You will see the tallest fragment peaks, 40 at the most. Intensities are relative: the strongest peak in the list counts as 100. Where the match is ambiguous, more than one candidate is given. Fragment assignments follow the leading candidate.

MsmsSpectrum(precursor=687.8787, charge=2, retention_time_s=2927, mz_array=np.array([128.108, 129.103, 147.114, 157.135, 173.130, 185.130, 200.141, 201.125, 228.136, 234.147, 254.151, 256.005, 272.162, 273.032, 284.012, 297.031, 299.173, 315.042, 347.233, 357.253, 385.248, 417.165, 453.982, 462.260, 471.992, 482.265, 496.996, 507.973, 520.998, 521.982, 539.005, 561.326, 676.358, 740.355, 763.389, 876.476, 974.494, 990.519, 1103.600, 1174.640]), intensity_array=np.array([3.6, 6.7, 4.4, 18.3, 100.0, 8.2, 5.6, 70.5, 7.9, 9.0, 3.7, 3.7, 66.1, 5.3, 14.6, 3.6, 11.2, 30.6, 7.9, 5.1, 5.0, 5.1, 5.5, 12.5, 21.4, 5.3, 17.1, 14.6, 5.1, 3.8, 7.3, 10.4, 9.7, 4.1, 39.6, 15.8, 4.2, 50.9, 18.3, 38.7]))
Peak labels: 147.114 y_1 +K, 234.147 y_2 +S, 347.233 y_3 +L, 462.260 y_4 +D, 561.326 y_5 +V, 676.358 y_6 +D, 763.389 y_7 +S, 876.476 y_8 +L, 990.519 y_9 +N, 1103.600 y_10 +I, 1174.640 y_11 +A, 201.125 b_2 +TV, 272.162 b_3 +A, 385.248 b_4 +I, 129.103 y_1-H2O, 254.151 b_3-H2O, 482.265 b_5-NH3, 173.130 a_2, 357.253 a_4, 157.135 AI-CO internal, 185.130 AI internal, 200.141 IN-CO internal, 228.136 IN internal, 299.173 AIN internal, 417.165 SDVD internal
ID: TVAINLSDVDLSK - 0.99
Share of listed intensity explained: 79%
Bonds covered: 11 of 12
Source protein: Tumor necrosis factor receptor superfamily member 6 (FAS, P25445)
Species: Homo sapiens
Measured neutral mass: 1373.743 Da

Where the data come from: Sample origin: Homo sapiens. Note that fragmentation was by HCD.